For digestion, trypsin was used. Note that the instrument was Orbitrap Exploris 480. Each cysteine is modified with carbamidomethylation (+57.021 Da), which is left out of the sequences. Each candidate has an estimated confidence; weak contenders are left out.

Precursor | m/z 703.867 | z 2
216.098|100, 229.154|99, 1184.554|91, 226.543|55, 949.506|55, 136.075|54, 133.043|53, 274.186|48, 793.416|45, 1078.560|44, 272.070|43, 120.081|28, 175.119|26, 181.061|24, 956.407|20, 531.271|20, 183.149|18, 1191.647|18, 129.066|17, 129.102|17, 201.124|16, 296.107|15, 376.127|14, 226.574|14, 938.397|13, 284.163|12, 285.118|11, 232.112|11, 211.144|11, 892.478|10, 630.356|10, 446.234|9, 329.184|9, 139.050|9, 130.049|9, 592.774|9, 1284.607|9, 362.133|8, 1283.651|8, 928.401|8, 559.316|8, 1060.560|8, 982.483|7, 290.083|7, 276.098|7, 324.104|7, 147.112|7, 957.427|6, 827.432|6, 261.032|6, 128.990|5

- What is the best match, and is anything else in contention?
  TNIEGVYAIGDVR [very high, 99%]

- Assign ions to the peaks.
  Imm-Y 136.075; y1 175.119; b2 216.098; y2 274.186; b3 329.184; y4 446.234; y10-NH3++ 531.271; y5 559.316; y6 630.356; y7 793.416; y8 892.478; y9 949.506; y10 1078.560; y11 1191.647

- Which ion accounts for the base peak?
  Ion: b2. m/z: 216.098. Corresponds to the first 2 residues (TN), charge 1+.

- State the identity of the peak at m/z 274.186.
  Ion: y2. m/z: 274.186. Corresponds to the last 2 residues (VR), charge 1+.

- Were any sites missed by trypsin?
  No.

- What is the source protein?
  Dihydrolipoyl dehydrogenase (lpdA, A0ABX5QR84), residues 294 to 306.